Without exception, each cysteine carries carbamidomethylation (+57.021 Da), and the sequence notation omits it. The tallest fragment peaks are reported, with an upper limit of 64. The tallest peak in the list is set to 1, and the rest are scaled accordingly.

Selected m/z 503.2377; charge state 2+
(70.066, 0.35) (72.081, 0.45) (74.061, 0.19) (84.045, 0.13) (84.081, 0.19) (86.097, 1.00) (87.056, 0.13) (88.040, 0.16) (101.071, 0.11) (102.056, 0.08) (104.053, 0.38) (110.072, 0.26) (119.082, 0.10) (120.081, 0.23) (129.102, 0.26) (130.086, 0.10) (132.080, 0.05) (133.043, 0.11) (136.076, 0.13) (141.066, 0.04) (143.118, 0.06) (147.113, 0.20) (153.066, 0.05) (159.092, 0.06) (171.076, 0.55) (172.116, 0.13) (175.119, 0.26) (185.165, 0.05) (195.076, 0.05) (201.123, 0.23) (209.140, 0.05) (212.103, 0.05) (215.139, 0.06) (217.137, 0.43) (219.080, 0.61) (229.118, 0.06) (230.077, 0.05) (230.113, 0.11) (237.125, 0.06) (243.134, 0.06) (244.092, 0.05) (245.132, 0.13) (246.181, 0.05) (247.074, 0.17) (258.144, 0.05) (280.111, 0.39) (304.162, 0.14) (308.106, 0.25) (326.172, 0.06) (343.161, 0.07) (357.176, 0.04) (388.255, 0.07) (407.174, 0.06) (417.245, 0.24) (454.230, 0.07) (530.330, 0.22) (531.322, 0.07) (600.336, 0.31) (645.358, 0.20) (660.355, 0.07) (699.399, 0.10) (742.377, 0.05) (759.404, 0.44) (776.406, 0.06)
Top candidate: DMNDIIER
Probability correct: 99%
PTMs: none
Elemental formula: C40H68N12O16S
Intensity explained: 39%
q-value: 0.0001
Protein: Aldehyde dehydrogenase domain-containing protein (NEMVEDRAFT_v1g179476, A7RLS5)
Species: Nematostella vectensis
Peak identities:
84.045	immonium E-H2O
86.097	immonium L/I
87.056	immonium N
88.040	a1
102.056	immonium E
104.053	immonium M
175.119	y1
219.080	a2
247.074	b2
304.162	y2
343.161	internal NDI
417.245	y3
530.330	y4
645.358	y5
742.377	y6-NH3
759.404	y6
Looks chimeric with: CFVPDLQK, charge 2, m/z 503.76; its peaks: y1 147.113, b2 308.106, y3 388.255, b3 407.174, y5 600.336, y6 699.399

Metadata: The biological material was derived from Nematostella vectensis. The peptides result from digestion with trypsin. These are HCD spectra acquired on Q Exactive.